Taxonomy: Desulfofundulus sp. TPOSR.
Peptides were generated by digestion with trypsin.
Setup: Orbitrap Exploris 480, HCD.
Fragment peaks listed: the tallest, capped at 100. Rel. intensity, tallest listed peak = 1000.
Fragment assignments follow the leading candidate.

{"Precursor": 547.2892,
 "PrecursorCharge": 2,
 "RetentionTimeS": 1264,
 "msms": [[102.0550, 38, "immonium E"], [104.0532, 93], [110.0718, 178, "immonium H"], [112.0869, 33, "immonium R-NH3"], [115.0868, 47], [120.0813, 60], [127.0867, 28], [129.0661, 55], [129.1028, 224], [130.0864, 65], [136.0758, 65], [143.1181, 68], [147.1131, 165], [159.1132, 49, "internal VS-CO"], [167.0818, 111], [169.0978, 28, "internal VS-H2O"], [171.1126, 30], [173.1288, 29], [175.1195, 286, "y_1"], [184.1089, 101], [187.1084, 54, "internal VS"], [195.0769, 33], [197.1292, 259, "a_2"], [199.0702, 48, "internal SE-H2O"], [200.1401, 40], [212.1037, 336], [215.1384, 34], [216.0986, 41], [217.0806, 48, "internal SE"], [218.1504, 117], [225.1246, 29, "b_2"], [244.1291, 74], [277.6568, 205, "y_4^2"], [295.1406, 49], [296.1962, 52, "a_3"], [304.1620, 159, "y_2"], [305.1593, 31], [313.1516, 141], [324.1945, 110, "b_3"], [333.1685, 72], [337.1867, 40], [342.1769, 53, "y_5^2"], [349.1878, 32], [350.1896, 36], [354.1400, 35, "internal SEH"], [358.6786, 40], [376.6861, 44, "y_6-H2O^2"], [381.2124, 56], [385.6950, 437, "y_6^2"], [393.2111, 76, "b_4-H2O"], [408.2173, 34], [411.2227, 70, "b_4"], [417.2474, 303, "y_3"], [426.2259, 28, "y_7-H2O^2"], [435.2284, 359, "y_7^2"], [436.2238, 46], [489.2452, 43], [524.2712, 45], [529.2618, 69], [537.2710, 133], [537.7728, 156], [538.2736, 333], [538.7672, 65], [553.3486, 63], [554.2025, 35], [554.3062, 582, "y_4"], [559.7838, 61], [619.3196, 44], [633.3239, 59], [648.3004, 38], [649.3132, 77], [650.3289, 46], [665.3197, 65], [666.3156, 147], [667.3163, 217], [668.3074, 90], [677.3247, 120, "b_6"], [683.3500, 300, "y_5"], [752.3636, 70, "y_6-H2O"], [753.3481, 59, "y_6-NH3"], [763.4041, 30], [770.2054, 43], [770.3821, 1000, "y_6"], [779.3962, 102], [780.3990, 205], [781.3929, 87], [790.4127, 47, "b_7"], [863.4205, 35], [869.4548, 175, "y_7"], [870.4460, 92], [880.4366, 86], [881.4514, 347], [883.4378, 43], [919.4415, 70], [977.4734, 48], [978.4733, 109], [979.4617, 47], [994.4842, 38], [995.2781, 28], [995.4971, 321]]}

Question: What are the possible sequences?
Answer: [-17.0265]-QIVSEHLER
Certainty: 99%
Other contenders: nothing close

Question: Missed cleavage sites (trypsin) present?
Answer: The peptide contains none.

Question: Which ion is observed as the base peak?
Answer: Peak m/z 770.3821 -> y_6: the last 6 residues (SEHLER), charge 1+.

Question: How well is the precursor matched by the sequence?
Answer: The calculated value is m/z 547.2855, and the resulting error is +6.8 ppm.